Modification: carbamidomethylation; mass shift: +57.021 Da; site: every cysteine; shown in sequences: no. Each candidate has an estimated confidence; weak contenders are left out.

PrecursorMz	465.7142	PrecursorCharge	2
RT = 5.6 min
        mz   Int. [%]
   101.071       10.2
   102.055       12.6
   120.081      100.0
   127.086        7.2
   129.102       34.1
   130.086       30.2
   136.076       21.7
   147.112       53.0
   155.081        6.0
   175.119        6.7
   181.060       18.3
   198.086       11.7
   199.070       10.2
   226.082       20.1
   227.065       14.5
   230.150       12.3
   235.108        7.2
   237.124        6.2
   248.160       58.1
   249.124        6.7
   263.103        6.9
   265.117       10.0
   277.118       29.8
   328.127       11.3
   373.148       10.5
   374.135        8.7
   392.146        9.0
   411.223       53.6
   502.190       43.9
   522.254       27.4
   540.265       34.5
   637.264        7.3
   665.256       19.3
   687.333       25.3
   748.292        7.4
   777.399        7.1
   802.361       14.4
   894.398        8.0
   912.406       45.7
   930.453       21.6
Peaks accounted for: a1 (101.071), E immonium (102.055), F immonium (120.081), y1-H2O (129.102), y1-NH3 (130.086), Y immonium (136.076), y1 (147.112), b2-H2O (226.082), b2-NH3 (227.065), y2-H2O (230.150), internal DF-CO (235.108), internal YT-CO (237.124), y2 (248.160), internal FE-CO (249.124), internal DF (263.103), internal YT (265.117), internal FE (277.118), b3-H2O (373.148), b3-NH3 (374.135), internal DFE (392.146), y3 (411.223), b4-H2O (502.190), y4-H2O (522.254), y4 (540.265), b5-H2O (665.256), y5 (687.333), y6 (802.361)
Proposed sequence: QDFEYTK
Confidence: firm
Alternatives: nothing close
Precursor error: +0.8 ppm
Share of listed intensity explained: 80%
Bond coverage: 6 of 6

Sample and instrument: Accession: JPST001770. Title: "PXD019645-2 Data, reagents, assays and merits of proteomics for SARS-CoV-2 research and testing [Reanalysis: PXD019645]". Protein digestion was performed with trypsin. Source instrument: Orbitrap Fusion Lumos.